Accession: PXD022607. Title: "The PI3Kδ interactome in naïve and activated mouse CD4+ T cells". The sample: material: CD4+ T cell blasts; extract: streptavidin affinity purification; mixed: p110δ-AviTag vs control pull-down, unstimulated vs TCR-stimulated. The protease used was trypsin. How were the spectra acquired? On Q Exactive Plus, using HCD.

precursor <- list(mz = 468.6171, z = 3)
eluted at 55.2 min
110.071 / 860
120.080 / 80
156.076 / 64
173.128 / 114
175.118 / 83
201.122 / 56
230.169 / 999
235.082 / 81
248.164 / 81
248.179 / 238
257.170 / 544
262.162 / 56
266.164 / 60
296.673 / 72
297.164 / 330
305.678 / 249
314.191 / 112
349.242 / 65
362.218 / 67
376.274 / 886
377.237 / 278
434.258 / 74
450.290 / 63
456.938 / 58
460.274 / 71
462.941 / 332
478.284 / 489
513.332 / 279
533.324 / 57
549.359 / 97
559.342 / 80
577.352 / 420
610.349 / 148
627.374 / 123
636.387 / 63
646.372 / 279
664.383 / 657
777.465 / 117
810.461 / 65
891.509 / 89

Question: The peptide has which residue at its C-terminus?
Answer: K, that is, lysine.

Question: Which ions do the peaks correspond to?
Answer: 110.071 (imm. H), 120.080 (imm. F), 173.128 (TV-CO internal), 201.122 (TV internal), 230.169 (whole tag), 257.170 (y2^2), 305.678 (y3-NH3^2), 314.191 (y3^2), 349.242 (a1), 362.218 (y4-NH3^2), 376.274 (y1), 377.237 (b1), 450.290 (a2), 460.274 (b2-H2O), 462.941 (p-NH3^3), 478.284 (b2), 513.332 (y2), 549.359 (a3), 559.342 (b3-H2O), 577.352 (b3), 610.349 (y3-NH3), 627.374 (y3), 636.387 (a4), 646.372 (b4-H2O), 664.383 (b4), 777.465 (b5), 810.461 (y5-NH3), 891.509 (b6)

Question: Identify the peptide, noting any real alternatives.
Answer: [TMT6plex]-FTVSLNHK[TMT6plex] (0.99)

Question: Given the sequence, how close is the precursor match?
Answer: The error is -3.1 ppm, given a calculated m/z of 468.6186.